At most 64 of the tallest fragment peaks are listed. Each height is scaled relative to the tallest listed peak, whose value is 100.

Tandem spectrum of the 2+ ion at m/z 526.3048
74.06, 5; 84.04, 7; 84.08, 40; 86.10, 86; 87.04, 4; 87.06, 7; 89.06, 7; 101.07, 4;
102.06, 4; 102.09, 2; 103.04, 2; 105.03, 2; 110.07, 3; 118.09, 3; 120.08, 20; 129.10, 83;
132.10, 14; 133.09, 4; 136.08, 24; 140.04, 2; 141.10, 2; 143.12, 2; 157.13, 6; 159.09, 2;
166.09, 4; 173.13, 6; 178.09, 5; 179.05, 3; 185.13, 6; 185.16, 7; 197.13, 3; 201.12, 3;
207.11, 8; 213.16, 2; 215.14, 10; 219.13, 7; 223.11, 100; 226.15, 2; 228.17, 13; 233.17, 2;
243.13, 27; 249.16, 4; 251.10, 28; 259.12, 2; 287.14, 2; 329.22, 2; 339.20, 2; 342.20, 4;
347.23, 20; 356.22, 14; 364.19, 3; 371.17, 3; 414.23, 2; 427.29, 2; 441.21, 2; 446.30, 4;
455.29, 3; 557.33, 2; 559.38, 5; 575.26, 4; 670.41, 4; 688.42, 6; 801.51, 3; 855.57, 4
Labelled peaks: 223.11 a2 | 86.10 imm L/I | 84.08 imm K-NH3 | 251.10 b2 | 243.13 int. LE | 136.08 imm Y | 347.23 y3 | 356.22 int. LEL | 132.10 y1 | 228.17 int. VK | 215.14 y4-NH3^2 | 84.04 imm E-H2O | 219.13 y2 | 185.16 int. LV-CO | 688.42 y6 | 559.38 y5 | 670.41 y6-H2O | 446.30 y4 | 102.06 imm E | 342.20 int. ELV | 364.19 b3 | 455.29 int. LELV | 201.12 y2-H2O | 801.51 y7 | 213.16 int. LV | 329.22 y3-H2O
ID: SYLELVKSL [almost certain]
Monoisotopic mass: 1050.5961 Da | Bonds covered: 7 of 8 | Protein: Succinate dehydrogenase cytochrome b560 subunit, mitochondrial (SDHC, Q99643) | Neutral mass: 1050.595 Da | Stretches of unproven order: S1-Y2

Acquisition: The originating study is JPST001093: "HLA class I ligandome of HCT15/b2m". The material is from Homo sapiens. A protease was not used on the sample before the peptides were measured. Note that the instrument was Q Exactive.